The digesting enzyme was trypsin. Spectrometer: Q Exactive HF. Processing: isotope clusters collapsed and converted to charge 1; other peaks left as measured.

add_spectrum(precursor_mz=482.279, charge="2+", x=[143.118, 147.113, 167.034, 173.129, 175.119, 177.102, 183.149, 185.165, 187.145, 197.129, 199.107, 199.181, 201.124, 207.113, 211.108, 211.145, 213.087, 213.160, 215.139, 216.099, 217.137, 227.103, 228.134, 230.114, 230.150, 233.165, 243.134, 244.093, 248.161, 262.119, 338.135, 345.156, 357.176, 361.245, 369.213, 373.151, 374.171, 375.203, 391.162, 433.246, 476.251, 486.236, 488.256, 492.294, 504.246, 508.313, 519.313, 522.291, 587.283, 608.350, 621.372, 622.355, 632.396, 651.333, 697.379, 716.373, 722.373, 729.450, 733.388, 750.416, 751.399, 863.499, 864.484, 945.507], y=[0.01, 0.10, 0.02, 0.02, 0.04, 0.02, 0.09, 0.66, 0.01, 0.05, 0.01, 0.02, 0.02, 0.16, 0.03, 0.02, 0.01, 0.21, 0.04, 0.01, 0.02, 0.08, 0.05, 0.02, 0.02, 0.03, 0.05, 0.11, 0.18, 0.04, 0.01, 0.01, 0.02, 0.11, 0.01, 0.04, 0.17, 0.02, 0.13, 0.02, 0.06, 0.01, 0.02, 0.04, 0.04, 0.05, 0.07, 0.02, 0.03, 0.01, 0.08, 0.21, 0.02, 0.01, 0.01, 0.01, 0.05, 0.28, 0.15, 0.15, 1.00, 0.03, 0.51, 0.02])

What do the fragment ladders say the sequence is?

The 2+ precursor at m/z 482.279 corresponds to a neutral mass of 962.543 Da.

y ions in order from the C-terminus, measured from water plus a proton (19.018):
y1 147.113: +128.095 = K
y2 248.161: +101.048 = T
y3 361.245: +113.084 = L/I
y4 508.313: +147.068 = F
y5 622.355: +114.042 = N
y6 751.399: +129.044 = E
y7 864.484: +113.085 = L/I
Step from the last y ion to MH+: 99.07 = V

VLENFLTK, calculated mass 962.544 Da, is the peptide that was matched. These steps cannot tell L from I.

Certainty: 99%
Labelled peaks: 147.113 [y1+]; 185.165 [a2+]; 187.145 [LT-CO internal]; 197.129 [LT-H2O internal]; 213.160 [b2+]; 215.139 [LT internal]; 216.099 [EN-CO internal]; 230.150 [y2-H2O+]; 243.134 [LE internal]; 244.093 [EN internal]; 248.161 [y2+]; 262.119 [NF internal]; 357.176 [LEN internal]; 361.245 [y3+]; 373.151 [ENF-H2O internal]; 375.203 [NFL internal]; 391.162 [ENF internal]; 476.251 [NFLT internal]; 504.246 [LENF internal]; 508.313 [y4+]; 622.355 [y5+]; 733.388 [y6-H2O+]; 751.399 [y6+]; 864.484 [y7+]